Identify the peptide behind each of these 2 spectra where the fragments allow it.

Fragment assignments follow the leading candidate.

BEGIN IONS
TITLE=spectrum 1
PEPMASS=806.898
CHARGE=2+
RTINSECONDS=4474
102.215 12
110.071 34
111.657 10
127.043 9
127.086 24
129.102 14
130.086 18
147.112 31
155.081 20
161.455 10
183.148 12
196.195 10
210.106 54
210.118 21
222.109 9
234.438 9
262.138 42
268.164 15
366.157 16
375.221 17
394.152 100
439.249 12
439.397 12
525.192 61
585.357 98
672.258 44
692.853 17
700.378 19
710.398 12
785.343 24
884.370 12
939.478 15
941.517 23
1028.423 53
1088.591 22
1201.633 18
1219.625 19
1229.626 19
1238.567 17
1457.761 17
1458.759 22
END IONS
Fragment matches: 147.112 is y1 +K | 262.138 is y2 +D | 375.221 is y3 +I | 585.357 is y5 +PI | 700.378 is y6 +D | 941.517 is y8 +LQ | 1088.591 is y9 +F | 1219.625 is y10 +M | 394.152 is b3 +C[+39.9949]LH | 525.192 is b4 +M | 672.258 is b5 +F | 785.343 is b6 +L | 1028.423 is b8 +QD | 1238.567 is b10 +PI | 129.102 is y1-H2O | 130.086 is y1-NH3 | 1201.633 is y10-H2O | 366.157 is a3 | 439.249 is DPII internal | 110.071 is imm(H)
Peptide call: C[+39.9949]LHMFLQDPIIDK
Confidence: medium, 70%
Observed mass: 1611.781 Da

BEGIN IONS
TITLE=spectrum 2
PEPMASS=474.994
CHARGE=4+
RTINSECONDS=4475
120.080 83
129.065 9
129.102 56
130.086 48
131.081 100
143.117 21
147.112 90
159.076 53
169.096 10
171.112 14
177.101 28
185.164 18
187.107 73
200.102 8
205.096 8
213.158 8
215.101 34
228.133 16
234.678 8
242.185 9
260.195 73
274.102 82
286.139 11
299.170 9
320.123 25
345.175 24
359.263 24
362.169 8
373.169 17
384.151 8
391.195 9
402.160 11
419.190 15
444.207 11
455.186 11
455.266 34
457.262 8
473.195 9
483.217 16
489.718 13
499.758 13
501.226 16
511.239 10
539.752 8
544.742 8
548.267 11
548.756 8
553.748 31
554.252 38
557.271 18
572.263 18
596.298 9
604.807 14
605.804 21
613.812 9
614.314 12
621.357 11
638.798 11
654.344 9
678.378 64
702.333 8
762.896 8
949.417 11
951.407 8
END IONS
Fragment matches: 147.112 is y1 +K | 260.195 is y2 +L | 359.263 is y3 +V | 621.357 is y5 +FD | 678.378 is y6 +G | 762.896 is y16^2 | 159.076 is b2 +SA | 274.102 is b3 +D | 373.169 is b4 +V | 444.207 is b5 +A | 501.226 is b6 +G | 572.263 is b7 +A | 129.102 is y1-H2O | 130.086 is y1-NH3 | 242.185 is y2-H2O | 457.262 is y4-NH3 | 548.267 is y11-H2O^2 | 654.344 is y13-H2O^2 | 483.217 is b6-H2O | 554.252 is b7-H2O | 131.081 is a2 | 345.175 is a4 | 129.065 is AG internal | 143.117 is VA-CO internal | 171.112 is VA internal | 177.101 is GF-CO internal | 185.164 is VI-CO internal | 187.107 is DV-CO internal | 200.102 is AGA internal | 205.096 is GF internal | 213.158 is VI internal | 215.101 is DV internal | 228.133 is VAG internal | 286.139 is ADV internal | 299.170 is VAGA internal | 320.123 is GFD internal | 362.169 is FDV internal | 419.190 is GFDV internal | 120.080 is imm(F)
Peptide call: SADVAGAVIDGAGLGFDVLK, carrying a sodium ion in place of a proton (+21.982 Da) at an undetermined site
Confidence: fairly high, 90%
Observed mass: 1895.947 Da

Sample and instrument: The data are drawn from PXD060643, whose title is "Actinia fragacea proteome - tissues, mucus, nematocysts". The sample originates from Actinia fragacea. The sample: extract: SDT buffer protein extract, trypsin digest. The sample was digested using trypsin. The instrument used was Q Exactive HF.